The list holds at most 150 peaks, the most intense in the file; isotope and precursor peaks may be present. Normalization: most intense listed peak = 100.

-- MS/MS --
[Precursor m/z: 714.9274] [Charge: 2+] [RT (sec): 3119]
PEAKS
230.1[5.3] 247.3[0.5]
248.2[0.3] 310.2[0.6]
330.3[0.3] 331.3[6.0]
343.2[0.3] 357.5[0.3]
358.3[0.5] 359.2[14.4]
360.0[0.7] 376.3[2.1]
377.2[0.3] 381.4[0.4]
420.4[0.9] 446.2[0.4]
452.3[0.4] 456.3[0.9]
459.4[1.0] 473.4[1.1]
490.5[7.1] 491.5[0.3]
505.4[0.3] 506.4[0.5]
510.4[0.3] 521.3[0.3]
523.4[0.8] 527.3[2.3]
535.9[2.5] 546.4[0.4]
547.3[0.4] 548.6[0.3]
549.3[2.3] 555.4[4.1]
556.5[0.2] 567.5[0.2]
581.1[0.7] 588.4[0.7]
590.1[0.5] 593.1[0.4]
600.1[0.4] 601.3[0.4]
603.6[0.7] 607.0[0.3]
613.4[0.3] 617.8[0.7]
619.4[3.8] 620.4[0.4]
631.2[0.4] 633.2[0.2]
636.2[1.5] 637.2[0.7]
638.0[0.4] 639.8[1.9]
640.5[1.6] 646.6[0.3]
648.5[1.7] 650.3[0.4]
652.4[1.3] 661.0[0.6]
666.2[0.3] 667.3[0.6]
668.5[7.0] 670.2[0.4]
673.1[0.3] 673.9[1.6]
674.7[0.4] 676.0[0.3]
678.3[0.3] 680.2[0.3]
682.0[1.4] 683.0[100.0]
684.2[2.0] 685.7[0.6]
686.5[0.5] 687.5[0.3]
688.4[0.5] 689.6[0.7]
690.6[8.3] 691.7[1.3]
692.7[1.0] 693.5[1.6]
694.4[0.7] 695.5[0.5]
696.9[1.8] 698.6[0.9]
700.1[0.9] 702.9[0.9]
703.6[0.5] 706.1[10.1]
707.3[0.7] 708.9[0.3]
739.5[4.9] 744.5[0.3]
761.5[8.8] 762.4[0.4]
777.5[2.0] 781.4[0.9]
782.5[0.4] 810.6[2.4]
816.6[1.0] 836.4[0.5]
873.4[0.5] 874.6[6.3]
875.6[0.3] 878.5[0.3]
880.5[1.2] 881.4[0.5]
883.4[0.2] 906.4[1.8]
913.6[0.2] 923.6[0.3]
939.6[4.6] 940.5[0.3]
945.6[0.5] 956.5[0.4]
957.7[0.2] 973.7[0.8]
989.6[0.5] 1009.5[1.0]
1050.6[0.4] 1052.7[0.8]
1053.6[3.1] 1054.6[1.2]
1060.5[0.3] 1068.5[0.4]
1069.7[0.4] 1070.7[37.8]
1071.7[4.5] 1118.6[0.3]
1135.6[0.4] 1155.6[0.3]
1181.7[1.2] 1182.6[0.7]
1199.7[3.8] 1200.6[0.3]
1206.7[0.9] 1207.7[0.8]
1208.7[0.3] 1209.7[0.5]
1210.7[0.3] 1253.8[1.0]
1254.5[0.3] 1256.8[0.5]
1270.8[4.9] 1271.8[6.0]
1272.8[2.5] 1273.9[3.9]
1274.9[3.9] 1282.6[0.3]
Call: [TMT6plex]-EPVLAAENK[TMT6plex]
Confidence: 0.99
Could also be: none
Modified residues: a TMT 6/10/11-plex tag on the N-terminus and a TMT 6/10/11-plex tag on K9; Chemical formula: C58[13C]8H111N13[15N]2O19; Calculated monoisotopic mass: 1427.8390 Da; Mass error: +0.9 ppm; Intensity explained: 41%; Bonds covered: 7 of 8; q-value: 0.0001
Peaks accounted for: a1 (331.3), b1 (359.2), y1 (376.3), y1 13C (377.2), y2 (490.5), y2 13C (491.5), y8++ (535.9), b3 (555.4), b3 13C (556.5), y3 (619.4), y3 13C (620.4), b4 (668.5), y4 (690.6), y4 13C (691.7), precursor-H2O++ (706.1), b5 (739.5), y5 (761.5), y5 13C (762.4), b6 (810.6), y6 (874.6), y6 13C (875.6), b7 (939.6), b7 13C (940.5), b8 (1053.6), b8 13C (1054.6), y8 (1070.7), y8 13C (1071.7)

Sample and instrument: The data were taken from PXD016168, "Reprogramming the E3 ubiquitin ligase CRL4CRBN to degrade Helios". Species: Homo sapiens. Experimental condition: run type: fraction series; strain: Jurkat; material: cells; health: T-cell acute lymphoblastic leukemia cell line; time: 4 hours; tmt channels: vehicle (DMSO) x3, ALV1 1 µM, ALV2 1 µM; fraction: 17. The proteins were cleaved with trypsin. Run on Orbitrap Fusion Lumos, fragmented with CID. Fragment masses are of low resolution, good to about 0.5 m/z.